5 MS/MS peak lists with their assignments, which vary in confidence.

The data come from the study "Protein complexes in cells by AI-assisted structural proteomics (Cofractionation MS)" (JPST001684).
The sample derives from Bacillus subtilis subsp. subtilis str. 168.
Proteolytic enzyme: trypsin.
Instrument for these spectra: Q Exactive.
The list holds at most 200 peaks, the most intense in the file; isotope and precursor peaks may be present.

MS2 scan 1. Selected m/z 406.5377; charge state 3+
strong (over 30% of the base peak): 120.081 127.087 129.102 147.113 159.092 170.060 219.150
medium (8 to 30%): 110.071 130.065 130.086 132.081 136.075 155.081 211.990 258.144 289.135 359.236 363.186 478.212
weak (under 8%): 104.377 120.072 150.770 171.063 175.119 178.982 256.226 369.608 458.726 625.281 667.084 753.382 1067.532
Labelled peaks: no ion series assigned
ID: no confident match

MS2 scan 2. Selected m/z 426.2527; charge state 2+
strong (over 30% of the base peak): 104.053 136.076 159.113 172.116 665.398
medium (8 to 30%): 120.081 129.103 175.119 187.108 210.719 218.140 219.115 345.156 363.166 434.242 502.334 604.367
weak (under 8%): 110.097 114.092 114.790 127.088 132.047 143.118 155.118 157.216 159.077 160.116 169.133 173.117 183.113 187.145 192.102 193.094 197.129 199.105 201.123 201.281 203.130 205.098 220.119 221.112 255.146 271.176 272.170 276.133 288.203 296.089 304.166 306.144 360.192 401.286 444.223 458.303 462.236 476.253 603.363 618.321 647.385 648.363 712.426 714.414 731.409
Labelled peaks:
* 175.119 = y1 +R
* 288.203 = y2 +L
* 401.286 = y3 +I
* 502.334 = y4 +T
* 665.398 = y5 +Y
* 187.108 = b2 +SV
* 271.176 = y2-NH3
* 647.385 = y5-H2O
* 648.363 = y5-NH3
* 159.113 = a2
* 136.076 = immonium Y
* 160.116 = a2 isotope
ID: SVYTILR [0.90]
Calculated mass: 850.4913 Da | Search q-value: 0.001

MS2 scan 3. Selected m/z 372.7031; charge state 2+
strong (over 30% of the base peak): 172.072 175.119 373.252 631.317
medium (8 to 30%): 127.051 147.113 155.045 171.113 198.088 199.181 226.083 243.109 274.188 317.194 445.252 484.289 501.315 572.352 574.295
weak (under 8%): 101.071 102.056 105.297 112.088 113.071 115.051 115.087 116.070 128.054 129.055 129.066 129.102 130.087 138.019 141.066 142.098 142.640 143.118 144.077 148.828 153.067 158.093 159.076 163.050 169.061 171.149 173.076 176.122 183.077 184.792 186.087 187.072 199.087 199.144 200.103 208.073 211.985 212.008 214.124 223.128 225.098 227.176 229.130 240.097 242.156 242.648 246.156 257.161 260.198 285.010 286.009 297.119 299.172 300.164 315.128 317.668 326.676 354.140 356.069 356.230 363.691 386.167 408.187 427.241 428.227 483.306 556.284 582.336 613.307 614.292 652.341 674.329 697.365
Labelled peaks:
* 175.119 = y1 +R
* 246.156 = y2 +A
* 317.194 = y3 +A
* 445.252 = y4 +Q
* 223.128 = y4++
* 574.295 = y5 +E
* 631.317 = y6 +G
* 171.113 = b2 +IG
* 158.093 = y1-NH3
* 229.130 = y2-NH3
* 300.164 = y3-NH3
* 427.241 = y4-H2O
* 428.227 = y4-NH3
* 556.284 = y5-H2O
* 613.307 = y6-H2O
* 614.292 = y6-NH3
* 143.118 = a2
* 159.076 = int GE-CO
* 169.061 = int GE-H2O
* 187.072 = int GE
* 200.103 = int QA
* 297.119 = int GEQ-H2O
* 315.128 = int GEQ
* 386.167 = int GEQA
* 101.071 = immonium Q
* 102.056 = immonium E
* 112.088 = immonium R-NH3
* 176.122 = y1 isotope
ID: IGEQAAR [0.99]
Calculated mass: 743.3926 Da | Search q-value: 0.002

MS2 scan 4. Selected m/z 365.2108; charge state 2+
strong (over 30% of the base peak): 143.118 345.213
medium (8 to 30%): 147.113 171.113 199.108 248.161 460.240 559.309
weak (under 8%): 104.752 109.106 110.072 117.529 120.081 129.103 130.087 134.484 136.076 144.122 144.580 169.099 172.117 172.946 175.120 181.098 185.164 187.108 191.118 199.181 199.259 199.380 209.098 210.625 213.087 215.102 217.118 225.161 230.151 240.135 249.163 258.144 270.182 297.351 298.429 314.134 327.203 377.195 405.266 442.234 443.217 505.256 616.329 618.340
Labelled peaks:
* 147.113 = y1 +K
* 248.161 = y2 +T
* 345.213 = y3 +P
* 460.240 = y4 +D
* 559.309 = y5 +V
* 171.113 = b2 +GI
* 270.182 = b3 +V
* 129.103 = y1-H2O
* 130.087 = y1-NH3
* 230.151 = y2-H2O
* 327.203 = y3-H2O
* 442.234 = y4-H2O
* 443.217 = y4-NH3
* 143.118 = a2
* 181.098 = int PT-H2O
* 187.108 = int VD-CO
* 199.108 = int PT
* 213.087 = int DP
* 215.102 = int VD
* 314.134 = int DPT
* 144.122 = a2 isotope
* 172.117 = b2 isotope
* 249.163 = y2 isotope
ID: GIVDPTK [0.95]
Calculated mass: 728.4069 Da | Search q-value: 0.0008

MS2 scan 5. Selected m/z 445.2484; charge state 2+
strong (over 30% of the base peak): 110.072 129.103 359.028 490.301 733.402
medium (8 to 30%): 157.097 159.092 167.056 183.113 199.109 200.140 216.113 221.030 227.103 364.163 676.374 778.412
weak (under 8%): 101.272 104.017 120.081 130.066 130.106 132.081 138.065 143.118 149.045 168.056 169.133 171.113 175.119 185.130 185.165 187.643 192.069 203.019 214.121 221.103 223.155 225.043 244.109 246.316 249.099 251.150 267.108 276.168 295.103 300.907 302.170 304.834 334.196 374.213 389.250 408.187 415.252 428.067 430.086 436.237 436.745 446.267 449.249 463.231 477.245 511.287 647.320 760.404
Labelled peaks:
* 175.119 = y1 +R
* 276.168 = y2 +T
* 389.250 = y3 +L
* 490.301 = y4 +T
* 676.374 = y5 +W
* 733.402 = y6 +G
* 157.097 = b2 +GV
* 214.121 = b3 +G
* 129.103 = a2
* 436.237 = p-H2O++
* 216.113 = int GW-CO
* 244.109 = int GW
* 159.092 = immonium W
* 130.106 = a2 isotope
ID: GVGWTLTR [0.95]
Calculated mass: 888.4818 Da | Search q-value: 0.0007